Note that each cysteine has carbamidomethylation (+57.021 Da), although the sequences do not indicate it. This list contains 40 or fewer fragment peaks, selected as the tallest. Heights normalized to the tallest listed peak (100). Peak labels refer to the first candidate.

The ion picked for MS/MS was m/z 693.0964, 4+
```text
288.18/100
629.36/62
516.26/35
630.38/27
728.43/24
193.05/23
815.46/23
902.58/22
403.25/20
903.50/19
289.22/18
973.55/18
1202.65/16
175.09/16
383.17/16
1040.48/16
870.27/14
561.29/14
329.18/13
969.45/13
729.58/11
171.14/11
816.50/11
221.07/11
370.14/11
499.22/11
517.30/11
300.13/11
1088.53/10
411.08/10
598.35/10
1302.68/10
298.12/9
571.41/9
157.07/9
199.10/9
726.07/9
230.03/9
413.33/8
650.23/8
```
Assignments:
y1 +R 175.09
y2 +I 288.18
y3 +D 403.25
y4 +I 516.26
y5 +L 629.36
y6 +V 728.43
y7 +S 815.46
y8 +S 902.58
y9 +A 973.55
y10 +D 1088.53
y11 +N 1202.65
b2 +GY 221.07
b9 870.27
b10 +V 969.45
b11 +A 1040.48
y1-H2O 157.07
y4-NH3 499.22
b15-H2O++ 726.07
a2 193.05
y4 isotope 517.30
y5 isotope 630.38
y6 isotope 729.58
y7 isotope 816.50
Putative IDs:
  GYAGDM(ox)TSAVALDTVVNDASSVLIDIR 99%
Modified residues: oxidation on M6 | Formula: C117H193N31O44S | Precursor mass error: +1.0 ppm | Protein: Rhodanese domain-containing protein (CHLRE_12g497300v5, A8JGM1) | Taxon: Chlamydomonas reinhardtii | Order taken from the database: G1-Y2, A3-A9, L12-V16

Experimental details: Origin (species): Chlamydomonas reinhardtii. Affinity purification-mass spectrometry of Venus-3xFLAG-tagged chloroplast proteins in Chlamydomonas reinhardtii was used to map chloroplast protein-protein interactions. Each tagged bait line was purified twice from independently grown cultures, and co-purifying proteins were identified by LC-MS/MS. The sample: material: cells; genotype: expressing Venus-3xFLAG-tagged chloroplast protein; treatment: anti-FLAG affinity purification; medium: TP medium, air bubbling, 150 umol photons m-2 s-1 light; extract: FLAG pull-down eluate, in-gel tryptic digest. The protease used was trypsin. The instrument used was Orbitrap Fusion Lumos. Fragment masses are of low resolution, good to about 0.5 m/z.